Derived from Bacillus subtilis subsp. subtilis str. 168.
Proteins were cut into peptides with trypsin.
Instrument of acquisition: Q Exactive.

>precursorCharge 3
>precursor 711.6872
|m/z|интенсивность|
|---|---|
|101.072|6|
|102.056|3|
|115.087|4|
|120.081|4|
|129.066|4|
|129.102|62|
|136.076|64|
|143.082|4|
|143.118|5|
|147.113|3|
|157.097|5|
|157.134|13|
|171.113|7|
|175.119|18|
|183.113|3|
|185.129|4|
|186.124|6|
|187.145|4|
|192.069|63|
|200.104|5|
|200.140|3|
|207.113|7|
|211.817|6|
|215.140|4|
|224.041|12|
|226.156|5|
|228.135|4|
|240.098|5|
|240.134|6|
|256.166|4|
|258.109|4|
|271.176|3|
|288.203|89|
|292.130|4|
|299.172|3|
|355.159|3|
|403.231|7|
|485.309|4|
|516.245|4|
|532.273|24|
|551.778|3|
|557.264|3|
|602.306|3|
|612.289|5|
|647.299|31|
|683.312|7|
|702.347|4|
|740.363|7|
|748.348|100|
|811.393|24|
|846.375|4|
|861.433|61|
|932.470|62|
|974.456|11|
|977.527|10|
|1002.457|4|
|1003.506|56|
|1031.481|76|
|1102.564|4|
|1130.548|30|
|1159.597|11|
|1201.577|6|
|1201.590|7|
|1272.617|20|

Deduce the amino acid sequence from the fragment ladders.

The precursor is at m/z 711.6872, its charge is 3+, and its neutral mass is 2132.040 Da.

y series from the C-terminal end, starting value H2O + H+ (19.018):
y1 175.119: +156.101 = R
y2 288.203: +113.084 = L/I
y3 403.231: +115.028 = D
y4 532.273: +129.042 = E
y5 647.299: +115.026 = D
y6 748.348: +101.049 = T
y7 861.433: +113.085 = L/I
y8 932.470: +71.037 = A
y9 1003.506: +71.036 = A
y 1159.597: +156.091 = a gap that could be R, or G + V
MH+ - last y ion: 973.45 = a gap, not read here

For the b series, read from the N-terminus and start from a proton (1.007):
b2 226.156: +225.149 = a gap that could be K + P
b 740.363: +514.207 = a gap, not read here
b 811.393: +71.030 = A
b 974.456: +163.063 = Y
b 1031.481: +57.025 = G
b 1130.548: +99.067 = V
b 1201.590: +71.042 = A
b 1272.617: +71.027 = A

Result: [gap 225.149][gap 514.207]AYGVAALTDEDLR, incomplete where a mass is shown. Read L as L or I.

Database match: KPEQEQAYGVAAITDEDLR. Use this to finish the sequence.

- KP: calculated 225.148, observed 225.149
- EQEQ: calculated 514.202, observed 514.207
Whole peptide: calculated 2132.039 Da, measured 2132.040.

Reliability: near certain, 99%
Explained peaks: 175.119 (y1), 288.203 (y2), 403.231 (y3), 532.273 (y4), 647.299 (y5), 748.348 (y6), 861.433 (y7), 932.470 (y8), 1003.506 (y9), 1159.597 (y11), 226.156 (b2), 740.363 (b6), 811.393 (b7), 974.456 (b8), 1031.481 (b9), 516.245 (b9²⁺), 1130.548 (b10), 1201.590 (b11), 1272.617 (b12), 271.176 (y2-NH3), 557.264 (b10-NH3²⁺), 115.087 (int(AA-CO)), 129.102 (int(GV-CO)), 143.082 (int(AA)), 143.118 (int(VA-CO)), 157.097 (int(GV)), 157.134 (int(AI-CO)), 171.113 (int(VA)), 185.129 (int(AI)), 187.145 (int(IT-CO)), 200.104 (int(QA)), 215.140 (int(IT)), 228.135 (int(GVA)), 240.098 (int(EQ-H2O)), 256.166 (int(AAI)), 258.109 (int(EQ)), 292.130 (int(AYG)), 299.172 (int(GVAA)), 355.159 (int(PEQ)), 101.072 (imm(Q)), 102.056 (imm(E)), 136.076 (imm(Y))